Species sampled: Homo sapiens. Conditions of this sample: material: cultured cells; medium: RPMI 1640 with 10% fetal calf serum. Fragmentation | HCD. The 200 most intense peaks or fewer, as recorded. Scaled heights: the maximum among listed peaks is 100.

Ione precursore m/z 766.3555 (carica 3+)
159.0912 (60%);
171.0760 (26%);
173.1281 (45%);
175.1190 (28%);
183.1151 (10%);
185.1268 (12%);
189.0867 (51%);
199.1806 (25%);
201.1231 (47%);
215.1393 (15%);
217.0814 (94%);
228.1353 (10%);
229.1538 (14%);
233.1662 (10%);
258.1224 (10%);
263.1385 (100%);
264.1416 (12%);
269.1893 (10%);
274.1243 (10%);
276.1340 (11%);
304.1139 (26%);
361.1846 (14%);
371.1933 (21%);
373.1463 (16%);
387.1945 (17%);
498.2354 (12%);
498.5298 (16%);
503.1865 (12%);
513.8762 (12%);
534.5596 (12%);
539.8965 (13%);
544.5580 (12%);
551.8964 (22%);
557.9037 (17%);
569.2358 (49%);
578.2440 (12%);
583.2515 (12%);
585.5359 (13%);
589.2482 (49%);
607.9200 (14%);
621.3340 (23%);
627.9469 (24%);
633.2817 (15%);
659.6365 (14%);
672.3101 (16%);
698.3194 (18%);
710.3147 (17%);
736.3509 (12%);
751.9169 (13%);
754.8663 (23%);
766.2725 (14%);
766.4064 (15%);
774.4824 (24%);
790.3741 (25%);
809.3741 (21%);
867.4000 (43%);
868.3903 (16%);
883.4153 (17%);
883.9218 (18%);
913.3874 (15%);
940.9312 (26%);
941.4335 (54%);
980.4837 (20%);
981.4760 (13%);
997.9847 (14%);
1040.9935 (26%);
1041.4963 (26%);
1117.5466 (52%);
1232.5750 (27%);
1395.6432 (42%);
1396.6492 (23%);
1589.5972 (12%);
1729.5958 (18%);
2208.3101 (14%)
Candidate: TDSLDWALYDHLMDFLADR
Match probability: 0.99
Calculated monoisotopic mass: 2296.0470 Da | Precursor mass error: -1.0 ppm | Protein match: Complement component 1 Q subcomponent-binding protein, mitochondrial (C1QBP, Q07021) | Residues: 228-246 | Measured neutral mass: 2296.045 Da
Interpreted peaks:
* 175.1190 = y(1)
* 361.1846 = y(3)
* 621.3340 = y(5)
* 736.3509 = y(6)
* 867.4000 = y(7)
* 980.4837 = y(8)
* 1117.5466 = y(9)
* 1232.5750 = y(10)
* 1395.6432 = y(11)
* 698.3194 = y(11)^2
* 754.8663 = y(12)^2
* 790.3741 = y(13)^2
* 883.4153 = y(14)^2
* 940.9312 = y(15)^2
* 1040.9935 = y(17)^2
* 217.0814 = b(2)
* 304.1139 = b(3)
* 189.0867 = a(2)
* 159.0912 = imm W
* 883.9218 = y(14)^2 M+1
* 941.4335 = y(15)^2 M+1
* 1041.4963 = y(17)^2 M+1
* 1396.6492 = y(11) M+1